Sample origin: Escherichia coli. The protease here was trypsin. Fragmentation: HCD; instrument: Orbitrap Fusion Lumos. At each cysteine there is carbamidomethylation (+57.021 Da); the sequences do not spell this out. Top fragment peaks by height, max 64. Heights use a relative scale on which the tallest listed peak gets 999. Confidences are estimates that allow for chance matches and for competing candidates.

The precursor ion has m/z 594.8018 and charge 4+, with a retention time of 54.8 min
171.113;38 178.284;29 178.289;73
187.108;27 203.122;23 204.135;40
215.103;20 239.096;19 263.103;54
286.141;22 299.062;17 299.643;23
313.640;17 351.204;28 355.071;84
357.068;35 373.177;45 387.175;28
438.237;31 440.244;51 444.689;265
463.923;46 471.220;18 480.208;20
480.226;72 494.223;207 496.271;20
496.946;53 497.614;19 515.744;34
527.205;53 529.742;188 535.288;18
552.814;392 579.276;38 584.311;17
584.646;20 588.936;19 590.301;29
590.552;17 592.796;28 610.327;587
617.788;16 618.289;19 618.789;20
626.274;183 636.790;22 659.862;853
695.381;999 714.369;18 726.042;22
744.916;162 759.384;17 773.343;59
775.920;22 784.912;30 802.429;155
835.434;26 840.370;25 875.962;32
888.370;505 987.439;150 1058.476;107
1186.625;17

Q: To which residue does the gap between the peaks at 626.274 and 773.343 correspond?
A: The step is 147.069; phenylalanine (F) has residue mass 147.068 and matches it.

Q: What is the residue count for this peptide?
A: It has 22 residues.

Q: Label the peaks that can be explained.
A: 171.113 int AV, 187.108 y2-17, 204.135 y2, 215.103 int DV, 263.103 int FD, 286.141 int DVA, 313.640 b6(2+), 351.204 y3, 387.175 b7(2+), 438.237 y4, 440.244 y12(3+), 444.689 b8(2+), 463.923 y13(3+), 494.223 b9(2+), 496.271 y9(2+), 496.946 y14(3+), 527.205 b5, 529.742 b10(2+), 535.288 y15(3+), 552.814 y10(2+), 579.276 b11(2+), 584.311 y16(3+), 584.646 y16(3+) isotope, 590.301 precursor-18(4+), 590.552 precursor-18(4+) isotope, 610.327 y11(2+), 626.274 b6, 636.790 b12(2+), 659.862 y12(2+), 695.381 y13(2+), 744.916 y14(2+), 773.343 b7, 802.429 y15(2+), 835.434 y8, 875.962 y16(2+), 888.370 b8, 987.439 b9, 1058.476 b10

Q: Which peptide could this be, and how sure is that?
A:
- CTHGAVFDVAVDIRPNSVSFGK [firm]